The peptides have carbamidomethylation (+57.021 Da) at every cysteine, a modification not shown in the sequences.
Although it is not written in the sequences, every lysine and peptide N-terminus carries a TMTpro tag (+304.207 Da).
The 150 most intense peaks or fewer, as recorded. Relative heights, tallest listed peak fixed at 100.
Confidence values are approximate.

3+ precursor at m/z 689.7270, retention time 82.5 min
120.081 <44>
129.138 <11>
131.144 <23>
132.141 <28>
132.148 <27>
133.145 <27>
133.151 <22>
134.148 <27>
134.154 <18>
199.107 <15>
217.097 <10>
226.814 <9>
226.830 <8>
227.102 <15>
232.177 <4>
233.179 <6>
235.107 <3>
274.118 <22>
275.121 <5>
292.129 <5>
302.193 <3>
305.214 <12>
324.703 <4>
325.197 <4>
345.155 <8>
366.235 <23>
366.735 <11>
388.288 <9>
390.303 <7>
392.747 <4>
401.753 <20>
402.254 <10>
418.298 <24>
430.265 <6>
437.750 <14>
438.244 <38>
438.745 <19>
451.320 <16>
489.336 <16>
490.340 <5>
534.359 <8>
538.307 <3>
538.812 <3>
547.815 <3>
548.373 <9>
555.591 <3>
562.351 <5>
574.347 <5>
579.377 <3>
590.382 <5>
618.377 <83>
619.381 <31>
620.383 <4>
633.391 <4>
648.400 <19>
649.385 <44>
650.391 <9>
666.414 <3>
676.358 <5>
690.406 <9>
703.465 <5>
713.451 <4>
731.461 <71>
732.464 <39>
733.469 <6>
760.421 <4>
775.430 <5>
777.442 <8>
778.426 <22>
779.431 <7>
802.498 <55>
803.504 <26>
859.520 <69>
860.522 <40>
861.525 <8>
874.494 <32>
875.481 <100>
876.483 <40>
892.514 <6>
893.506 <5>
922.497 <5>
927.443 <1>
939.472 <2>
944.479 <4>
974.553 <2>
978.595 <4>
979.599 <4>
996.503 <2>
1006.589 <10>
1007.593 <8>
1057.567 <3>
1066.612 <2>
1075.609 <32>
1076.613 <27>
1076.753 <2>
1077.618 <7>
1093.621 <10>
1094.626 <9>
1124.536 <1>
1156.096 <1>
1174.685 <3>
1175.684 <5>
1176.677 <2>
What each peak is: none
Peptide matches: no peptide assigned

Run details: Digestion enzyme: trypsin. Data were collected on Orbitrap Fusion Lumos.